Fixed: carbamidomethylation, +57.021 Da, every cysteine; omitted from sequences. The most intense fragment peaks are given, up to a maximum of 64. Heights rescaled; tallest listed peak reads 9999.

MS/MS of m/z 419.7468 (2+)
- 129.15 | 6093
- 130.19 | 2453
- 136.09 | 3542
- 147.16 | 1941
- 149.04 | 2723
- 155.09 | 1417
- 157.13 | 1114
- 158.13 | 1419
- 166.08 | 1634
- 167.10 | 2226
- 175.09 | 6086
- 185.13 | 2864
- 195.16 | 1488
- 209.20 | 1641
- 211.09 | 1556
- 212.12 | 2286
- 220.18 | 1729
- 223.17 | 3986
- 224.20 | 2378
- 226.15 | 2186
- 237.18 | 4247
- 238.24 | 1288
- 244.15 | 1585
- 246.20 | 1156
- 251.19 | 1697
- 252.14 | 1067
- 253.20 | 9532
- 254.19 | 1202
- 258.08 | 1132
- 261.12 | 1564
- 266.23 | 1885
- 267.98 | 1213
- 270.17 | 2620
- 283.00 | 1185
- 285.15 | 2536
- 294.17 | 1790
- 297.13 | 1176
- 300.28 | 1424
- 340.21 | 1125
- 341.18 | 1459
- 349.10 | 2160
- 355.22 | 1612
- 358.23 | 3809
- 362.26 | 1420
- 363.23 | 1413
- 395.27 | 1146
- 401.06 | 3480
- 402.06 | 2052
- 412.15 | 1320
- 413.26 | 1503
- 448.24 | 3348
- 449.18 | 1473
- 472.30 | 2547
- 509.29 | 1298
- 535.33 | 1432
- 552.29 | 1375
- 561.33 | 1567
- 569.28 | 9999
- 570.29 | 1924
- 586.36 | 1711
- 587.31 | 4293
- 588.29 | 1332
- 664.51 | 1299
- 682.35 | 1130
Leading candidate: IRPPAER
Match probability: 0.80
Neutral mass: 837.479 Da
Fragment ions:
569.28 y5
253.20 b2-NH3
175.09 y1
270.17 b2
472.30 y4
570.29 y5 iso1
535.33 b5
157.13 y1-H2O

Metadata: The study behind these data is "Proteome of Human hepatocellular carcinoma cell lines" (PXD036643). Biological source: Homo sapiens. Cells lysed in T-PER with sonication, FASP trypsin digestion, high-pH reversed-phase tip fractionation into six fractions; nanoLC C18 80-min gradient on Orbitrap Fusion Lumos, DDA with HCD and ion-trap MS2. Sample details: run type: fraction series; strain: HCCLM3; material: cultured cells; health: hepatocellular carcinoma; medium: DMEM with 10% fetal bovine serum; extract: whole-cell lysate tryptic peptides, high-pH reversed-phase fractionated; fraction: 3. The protease used was trypsin. Precursors were fragmented using HCD. Fragment masses are of low resolution, good to about 0.5 m/z.